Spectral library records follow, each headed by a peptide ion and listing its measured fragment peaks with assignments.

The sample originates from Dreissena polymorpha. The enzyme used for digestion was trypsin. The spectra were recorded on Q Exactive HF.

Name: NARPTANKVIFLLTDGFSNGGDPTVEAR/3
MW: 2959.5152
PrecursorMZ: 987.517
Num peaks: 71
204.086 113
226.118 26
227.176 21 internal LL
233.165 101 internal IF-CO
246.156 140 y2
261.159 143 internal IF
274.106 16
342.188 144 b3
360.230 19 internal VIF
366.140 15
374.243 72 internal IFL
375.197 85 y3
427.236 24 b8++
467.764 131 b9-H2O++
474.772 18
475.273 24
476.768 148 b9++
483.780 25
503.193 17
510.806 24
519.317 89
533.312 85 b10++
536.306 31
567.345 26
584.340 49
592.848 59
601.338 24
606.844 30 b11++
611.330 75 b6
640.877 58
649.393 91
655.350 26 y6-NH3
663.384 68 b12++
672.367 999 y6
688.359 21
725.377 100 b7
742.400 100
743.388 73
759.395 25
827.966 23 b15++
844.417 30 y8
853.460 110 b8
892.361 25
901.441 121 y9
924.540 30 a9
952.529 110 b9
966.073 24
966.573 32
1015.489 138 y10
1037.620 54 a10
1038.645 20
1065.622 110 b10
1066.610 58
1102.512 290 y11
1212.685 55 b11
1249.590 111 y12
1290.599 21
1297.776 20 a12
1306.604 303 y13
1325.764 28 b12
1404.616 29 y14-NH3
1410.842 22
1421.627 179 y14
1438.855 32 b13
1505.656 27 y15-NH3
1522.667 226 y15
1618.772 25
1635.756 118 y16
1748.852 58 y17
1895.907 20 y18
1896.948 29
ID confidence: secure

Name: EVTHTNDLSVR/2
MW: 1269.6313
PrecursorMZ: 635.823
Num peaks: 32
102.055 71 a1
110.071 694 immonium H
120.082 45
129.102 154
133.043 54
158.092 49 y1-NH3
175.119 382 y1
183.112 76
195.087 83
201.123 526 a2
212.951 352
229.118 141 b2
239.114 404 internal TH
361.218 64 y3
421.221 72
422.216 45
449.212 80 b4-H2O
462.236 364 y8-H2O++
471.243 301 y8++
474.303 433 y4
512.762 153 y9-H2O++
521.769 197 y9++
536.273 47
589.333 50 y5
617.812 54
626.819 166 p-H2O++
703.375 297 y6
786.411 71 y7-H2O
804.422 999 y7
941.478 228 y8
1042.532 154 y9
1043.521 77
ID confidence: secure

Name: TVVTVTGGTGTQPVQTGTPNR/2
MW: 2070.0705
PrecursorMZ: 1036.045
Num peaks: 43
144.065 53
159.076 48 internal TG
168.066 162
173.128 301 a2
175.119 135 y1
183.112 60 b2-H2O
186.076 73
201.123 619 b2
204.086 396
282.182 136 b3-H2O
284.159 66 internal TVT-H2O
300.191 187 b3
302.171 48 internal TVT
365.218 173
383.229 631 b4-H2O
386.214 447 y3
401.237 259 b4
464.287 72
466.254 63
482.297 171 b5-H2O
484.283 48
544.282 181 y5
645.333 170 y6
773.390 178 y7
774.374 69
952.500 49
969.511 999 y9
1080.557 60
1097.570 218 y10
1198.613 125 y11
1255.631 420 y12
1356.696 152 y13
1413.697 297 y14
1470.731 665 y15
1527.740 51
1553.749 137 y16-H2O
1554.755 146 y16-NH3
1571.778 897 y16
1572.361 48
1670.843 180 y17
1671.820 62
1721.126 50
1771.885 122 y18
ID confidence: secure

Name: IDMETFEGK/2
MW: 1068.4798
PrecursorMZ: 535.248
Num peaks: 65
74.060 25 immonium T
84.045 95 immonium E-H2O
84.081 215 immonium K-NH3
86.097 999 immonium L/I
101.071 21
102.055 59 immonium E
104.053 116 immonium M
110.072 306
120.081 345 immonium F
127.086 16
129.102 330 y1-H2O
130.086 63 y1-NH3
136.075 109
147.112 76 y1
155.082 23
157.133 23
159.092 63
167.055 93
173.128 22
175.088 43
175.119 111
177.102 26
183.112 58
183.148 24
186.124 19 y2-H2O
187.108 86 y2-NH3
199.107 18
201.123 112 a2
204.134 87 y2
215.103 103
225.043 16
229.118 96 b2
233.165 91
239.094 74
249.122 26 internal TF
261.090 21 internal ME
261.160 18
281.051 18
299.061 316
303.177 122
306.158 32
315.166 24 y3-H2O
326.174 20
333.176 62 y3
344.978 23
359.026 31
371.693 32
378.167 19 internal ETF
382.217 19
415.035 105
475.226 18
480.247 60 y4
507.307 25
581.297 94 y5
622.327 20
645.331 30
666.328 26
707.376 19
710.335 69 y6
735.412 54
742.385 153
808.423 19
841.373 78 y7
849.422 18
956.403 93 y8
ID confidence: secure

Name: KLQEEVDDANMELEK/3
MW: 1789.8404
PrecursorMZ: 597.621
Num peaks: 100
129.066 43
129.102 999 y1-H2O
130.086 341 y1-NH3
133.043 41
136.075 256
141.065 54
147.113 501 y1
159.077 217
169.097 39
173.128 57
175.120 308
183.113 71
185.055 156
187.144 61
195.075 47
195.113 55
201.123 181
203.066 55 internal DD-CO
209.106 38
212.102 47
212.139 74
213.124 46
215.103 47 internal VD
215.139 118 internal EL-CO
218.095 49 internal NM-CO
225.098 45
229.065 54
231.060 247 internal DD
239.115 53
240.097 71
240.135 68
241.082 127 internal EE-H2O
242.150 135 internal LQ
242.186 120 b2
243.134 68 internal EL
246.090 179 internal NM
251.150 62
258.111 100
258.144 339 y2-H2O
259.091 47 internal EE
261.090 174 internal ME
267.149 560
276.156 341 y2
295.145 313
301.115 43 internal DAN
330.129 40 internal VDD
343.167 38
343.208 337
344.146 54 internal EVD
352.232 131 b3-H2O
353.219 115 b3-NH3
369.140 50 internal QEE-H2O
370.243 238 b3
374.173 58 internal MEL
375.131 228 internal NME
387.150 203 internal QEE
389.239 405 y3
396.189 43
400.737 41
451.259 242
456.290 193
458.251 43
481.274 76 b4-H2O
482.258 48 b4-NH3
488.223 46
499.285 208 b4
500.271 210 y4-H2O
515.782 72
518.281 314 y4
524.794 153
579.285 52
583.315 49
584.391 372
589.319 49
600.337 51 a5
610.319 177 b5-H2O
611.312 125
628.330 599 b5
649.322 408 y5
672.362 51
682.375 45
699.412 333
709.403 75
727.397 206 b6
746.342 134 y6-NH3
763.363 404 y6
800.464 331
801.456 71
817.392 44
834.401 235 y7
842.422 185 b7
901.511 624
939.434 43 b8-H2O
949.432 146 y8
957.452 377 b8
1029.466 45
1047.438 48 y9-NH3
1048.575 48
1064.452 180 y9
1142.524 58 b10
ID confidence: secure